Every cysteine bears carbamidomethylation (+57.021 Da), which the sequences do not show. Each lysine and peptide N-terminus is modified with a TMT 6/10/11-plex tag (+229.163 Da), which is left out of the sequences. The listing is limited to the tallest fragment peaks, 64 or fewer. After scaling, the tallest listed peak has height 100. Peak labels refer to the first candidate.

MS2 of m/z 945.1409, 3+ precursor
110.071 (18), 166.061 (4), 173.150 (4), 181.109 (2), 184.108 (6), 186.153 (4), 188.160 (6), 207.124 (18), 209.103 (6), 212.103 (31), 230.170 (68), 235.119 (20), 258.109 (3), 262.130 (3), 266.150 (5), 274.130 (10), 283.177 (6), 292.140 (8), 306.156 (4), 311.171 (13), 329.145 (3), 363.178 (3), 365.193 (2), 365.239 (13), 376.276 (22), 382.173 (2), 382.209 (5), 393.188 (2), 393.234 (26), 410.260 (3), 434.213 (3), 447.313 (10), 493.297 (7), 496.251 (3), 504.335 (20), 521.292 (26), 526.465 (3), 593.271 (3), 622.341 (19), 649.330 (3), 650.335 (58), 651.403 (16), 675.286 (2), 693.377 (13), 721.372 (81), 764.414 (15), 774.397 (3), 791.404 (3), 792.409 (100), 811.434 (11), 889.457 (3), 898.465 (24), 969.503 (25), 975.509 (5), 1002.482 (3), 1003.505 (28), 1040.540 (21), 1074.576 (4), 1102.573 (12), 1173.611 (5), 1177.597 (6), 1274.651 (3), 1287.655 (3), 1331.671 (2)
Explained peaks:
imm H 110.07
internal-HA-CO 181.11
internal-PN-CO 184.11
internal-PH-CO 207.12
internal-HA 209.10
internal-PN 212.10
tag ion 230.17
internal-PH 235.12
internal-QE 258.11
internal-GPH 292.14
internal-PHA 306.16
internal-PNV 311.17
internal-QEA 329.15
internal-GPHA 363.18
a1 365.24
y1 376.28
internal-APNV 382.21
internal-TGPH 393.19
b1 393.23
y2 447.31
a2 493.30
internal-PNVAN 496.25
y3 504.34
b2 521.29
a3 622.34
b3 650.34
y4 651.40
a4 693.38
b4 721.37
a5 764.41
b5-H2O 774.40
b5 792.41
y5 811.43
b6 889.46
y6 898.47
y7 969.50
a7 975.51
b7 1003.51
y8 1040.54
a8 1074.58
b8 1102.57
b9 1173.61
y9 1177.60
y10 1274.65
b10 1287.66
y11 1331.67
Proposed sequence: YQEAAPNVANNTGPHAASCFGAK
Match confidence: 99%
Runners-up: none
Monoisotopic mass: 2832.4019 Da | Precursor error: -0.4 ppm | Backbone bonds with an ion: 21 of 22 | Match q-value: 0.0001 | Protein: Catenin delta-1 (CTNND1, O60716) | Protein positions: 600-622 | Measured neutral mass: 2832.401 Da

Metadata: Organism of origin: Homo sapiens. Conditions of this sample: material: secretome (cell culture supernatant). Cleaved with trypsin. Acquisition was done on Q Exactive.